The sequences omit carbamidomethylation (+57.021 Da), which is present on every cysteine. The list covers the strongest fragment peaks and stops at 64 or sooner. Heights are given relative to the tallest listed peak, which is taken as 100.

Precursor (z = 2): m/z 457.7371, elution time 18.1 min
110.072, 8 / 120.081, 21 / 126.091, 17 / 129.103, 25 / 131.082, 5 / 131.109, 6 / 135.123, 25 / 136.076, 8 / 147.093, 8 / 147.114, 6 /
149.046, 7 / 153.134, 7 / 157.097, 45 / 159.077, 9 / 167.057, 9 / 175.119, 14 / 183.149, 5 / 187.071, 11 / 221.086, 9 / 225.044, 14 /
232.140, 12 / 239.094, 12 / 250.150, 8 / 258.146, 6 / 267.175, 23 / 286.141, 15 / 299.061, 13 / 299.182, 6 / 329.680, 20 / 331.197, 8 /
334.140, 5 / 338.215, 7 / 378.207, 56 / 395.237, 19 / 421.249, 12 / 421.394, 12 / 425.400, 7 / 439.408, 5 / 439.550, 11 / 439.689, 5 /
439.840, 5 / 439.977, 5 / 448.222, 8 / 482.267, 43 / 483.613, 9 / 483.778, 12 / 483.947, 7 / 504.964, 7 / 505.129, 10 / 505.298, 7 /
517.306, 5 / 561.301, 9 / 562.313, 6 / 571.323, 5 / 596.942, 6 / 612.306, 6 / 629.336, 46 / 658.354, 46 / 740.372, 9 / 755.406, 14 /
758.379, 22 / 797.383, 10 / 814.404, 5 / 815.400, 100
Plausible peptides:
1. VGEFSGANK(+6) - 99%
Precursor mass error: -0.5 ppm; Explained intensity: 56%; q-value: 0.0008; Observed mass: 913.460 Da
Identified fragments:
Imm-F	120.081
a2	129.103
y1-H2O	135.123
y1	153.134
b2	157.097
internal-GE-CO	159.077
internal-GE	187.071
y2-NH3	250.150
a3	258.146
y2	267.175
b3	286.141
internal-GEF	334.140
y3	338.215
y4-NH3	378.207
y4	395.237
y5	482.267
y6-NH3	612.306
y6	629.336
y7-H2O	740.372
y7	758.379
y8-H2O	797.383
y8	815.400

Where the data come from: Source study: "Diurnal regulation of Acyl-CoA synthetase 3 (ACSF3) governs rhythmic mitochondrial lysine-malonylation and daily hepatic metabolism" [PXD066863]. The biological material was derived from Mus musculus. Experimental condition: material: liver; genotype: Acsf3 knockdown (sh-Acsf3); time: 21 hour; extract: anti-malonyl-lysine antibody enrichment; spike-in: heavy SILAC liver reference mix. enzyme=trypsin. Note that the data were acquired on Orbitrap Exploris 480 with HCD fragmentation.